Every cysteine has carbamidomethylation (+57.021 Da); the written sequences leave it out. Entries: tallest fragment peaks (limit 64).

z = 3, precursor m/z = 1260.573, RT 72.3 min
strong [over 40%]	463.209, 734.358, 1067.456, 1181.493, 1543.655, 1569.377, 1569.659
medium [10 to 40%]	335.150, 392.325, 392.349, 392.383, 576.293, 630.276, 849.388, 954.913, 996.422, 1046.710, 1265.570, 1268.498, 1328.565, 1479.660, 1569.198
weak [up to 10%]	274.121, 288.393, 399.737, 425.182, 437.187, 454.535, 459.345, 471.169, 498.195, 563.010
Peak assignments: y2 (335.150); NFY internal (425.182); y3 (463.209); PDEE internal (471.169); y4 (576.293); y6 (734.358); y7 (849.388); y8 (996.422); y9 (1067.456); y10 (1181.493); b11 (1268.498); y11 (1328.565); y14-64 (1479.660); y14 (1543.655)
Plausible peptides:
#1 TTNFYNGPDEELLITDGENLGGTFNAM[+15.9949]DGTLQCR [high]
Modifications: oxidation on M27 | Calculated mass: 3778.6727 Da | Matched intensity: 55%

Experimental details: The biological material was derived from Schistosoma mansoni. Recorded for this sample: material: esophageal fragment; time: adult, 45 days after mouse infection. Proteins were subjected to digestion with trypsin.